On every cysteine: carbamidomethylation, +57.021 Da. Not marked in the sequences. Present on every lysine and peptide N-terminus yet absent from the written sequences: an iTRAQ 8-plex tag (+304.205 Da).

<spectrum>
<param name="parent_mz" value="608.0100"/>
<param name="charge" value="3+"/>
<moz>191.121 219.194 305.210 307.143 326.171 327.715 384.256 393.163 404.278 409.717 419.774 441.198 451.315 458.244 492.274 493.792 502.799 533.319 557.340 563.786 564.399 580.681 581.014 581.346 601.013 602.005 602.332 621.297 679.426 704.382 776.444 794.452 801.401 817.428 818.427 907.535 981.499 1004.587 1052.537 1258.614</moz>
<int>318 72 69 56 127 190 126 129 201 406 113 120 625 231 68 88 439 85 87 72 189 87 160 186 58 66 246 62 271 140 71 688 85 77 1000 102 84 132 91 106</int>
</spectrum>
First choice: VQ(deam)GNNPLDDLK (high, 95%)
Monoisotopic mass: 1821.0094 Da | Precursor mass error: -0.6 ppm | Share of listed intensity explained: 64% | Cleavages seen: 9 of 10 | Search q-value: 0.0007 | From protein: Geranylgeranyl diphosphate reductase, chloroplastic (PTTT1_LOCUS1495, A0A8J9T4A5) | Species: Phaeodactylum tricornutum | Precursor neutral mass: 1821.008 Da
Ion assignments: [(818.427, "b5"), (794.452, "y4"), (451.315, "y1"), (502.799, "y6++"), (679.426, "y3"), (602.332, "parent-NH3+++"), (404.278, "b1"), (564.399, "y2"), (704.382, "b4"), (1004.587, "y6"), (326.171, "internal PLD"), (441.198, "internal PLDD"), (1258.614, "b9"), (907.535, "y5"), (493.792, "y6-H2O++"), (801.401, "b5-NH3"), (533.319, "b2"), (776.444, "y4-H2O"), (305.210, "intact tag"), (602.005, "parent-H2O+++")]

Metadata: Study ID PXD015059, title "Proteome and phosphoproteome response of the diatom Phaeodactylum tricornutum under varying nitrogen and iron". The sample is from Phaeodactylum tricornutum. Conditions of this sample: material: cells. The peptides result from digestion with trypsin. The instrument was LTQ Orbitrap Velos.